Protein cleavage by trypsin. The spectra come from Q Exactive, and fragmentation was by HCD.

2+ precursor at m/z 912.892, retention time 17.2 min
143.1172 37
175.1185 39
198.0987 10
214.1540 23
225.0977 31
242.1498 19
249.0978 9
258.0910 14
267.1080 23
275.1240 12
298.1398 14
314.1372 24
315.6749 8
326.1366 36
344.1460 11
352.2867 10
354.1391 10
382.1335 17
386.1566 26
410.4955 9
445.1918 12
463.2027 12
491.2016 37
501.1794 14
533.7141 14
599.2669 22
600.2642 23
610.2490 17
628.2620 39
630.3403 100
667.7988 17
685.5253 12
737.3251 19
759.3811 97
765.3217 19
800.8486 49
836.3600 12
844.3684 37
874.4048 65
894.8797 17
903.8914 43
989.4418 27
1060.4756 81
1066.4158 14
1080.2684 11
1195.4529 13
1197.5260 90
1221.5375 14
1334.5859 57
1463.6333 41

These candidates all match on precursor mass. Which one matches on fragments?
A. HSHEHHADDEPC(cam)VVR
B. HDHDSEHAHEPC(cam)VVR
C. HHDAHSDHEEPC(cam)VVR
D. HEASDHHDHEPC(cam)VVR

(A)

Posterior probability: 0.99
Peak assignments: 175.12 (y1), 225.10 (b2), 249.10 (HE-18 internal), 258.09 (PC(cam) internal), 267.11 (HE internal), 275.12 (HH internal), 344.15 (b3-18), 354.14 (SHE internal), 463.20 (a4), 491.20 (b4), 533.71 (b9^2), 599.27 (y10^2), 600.26 (a5), 610.25 (b5-18), 628.26 (b5), 630.34 (y5), 667.80 (y11^2), 737.33 (a6), 759.38 (y6), 765.32 (b6), 800.85 (y13^2), 836.36 (b7), 844.37 (y14^2), 874.40 (y7), 903.89 (prec-18^2), 989.44 (y8), 1060.48 (y9), 1066.42 (b9), 1195.45 (b10), 1197.53 (y10), 1334.59 (y11), 1463.63 (y12)